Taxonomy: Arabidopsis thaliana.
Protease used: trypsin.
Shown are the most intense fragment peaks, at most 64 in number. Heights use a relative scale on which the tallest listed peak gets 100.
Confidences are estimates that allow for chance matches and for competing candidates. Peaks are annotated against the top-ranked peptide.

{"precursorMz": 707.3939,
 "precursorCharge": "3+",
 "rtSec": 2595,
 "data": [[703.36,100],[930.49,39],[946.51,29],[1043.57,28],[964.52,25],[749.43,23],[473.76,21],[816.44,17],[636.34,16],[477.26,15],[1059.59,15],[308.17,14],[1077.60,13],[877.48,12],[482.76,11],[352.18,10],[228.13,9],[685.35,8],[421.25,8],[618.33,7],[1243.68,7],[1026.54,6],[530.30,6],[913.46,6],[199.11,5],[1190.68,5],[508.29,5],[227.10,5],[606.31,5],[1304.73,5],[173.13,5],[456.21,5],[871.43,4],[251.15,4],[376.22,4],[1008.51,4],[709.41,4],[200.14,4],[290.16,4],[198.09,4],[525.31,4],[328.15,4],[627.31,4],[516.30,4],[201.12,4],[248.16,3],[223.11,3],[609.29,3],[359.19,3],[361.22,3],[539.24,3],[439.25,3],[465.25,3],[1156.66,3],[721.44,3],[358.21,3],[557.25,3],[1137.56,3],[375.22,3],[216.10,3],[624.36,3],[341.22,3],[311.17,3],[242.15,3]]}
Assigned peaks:
- int IS-28, 173.13
- int SQ-18, 198.09
- int PE-28, 199.11
- int LN-28, 200.14
- int IS, 201.12
- int SQ, 216.10
- int PE, 227.10
- int LN, 228.13
- int QL, 242.15
- y2, 248.16
- int IH, 251.15
- b3-18, 290.16
- b3, 308.17
- int PET, 328.15
- int ILN, 341.22
- y6^2+, 352.18
- y3-18, 358.21
- y3-17, 359.19
- b7^2+, 375.22
- y3, 376.22
- b4, 421.25
- b8^2+, 439.25
- int PETQ, 456.21
- b9-18^2+, 473.76
- y4, 477.26
- b9^2+, 482.76
- b5, 508.29
- b10-18^2+, 530.30
- int PETQT, 557.25
- y5, 606.31
- b6-18, 618.33
- b6, 636.34
- y6-18, 685.35
- y6, 703.36
- b13^2+, 709.41
- a7, 721.44
- b7, 749.43
- y7, 816.44
- b8, 877.48
- y8-17, 913.46
- y8, 930.49
- b9-18, 946.51
- b9, 964.52
- y9-17, 1026.54
- y9, 1043.57
- b10-18, 1059.59
- b10, 1077.60
- y10, 1156.66
- b11, 1190.68
- y11, 1243.68
- b12, 1304.73
Candidate: GIHISQLQSILNLPETQTK - 99%
Modified residues: none | Molecular formula: C93H158N26O30 | Calculated monoisotopic mass: 2119.1637 Da | Intensity explained: 92% | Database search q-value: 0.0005 | Species: Arabidopsis thaliana | Neutral mass: 2119.160 Da | Peptide ends: one end was not made by the enzyme | Order taken from the database: G1-H3, T18-K19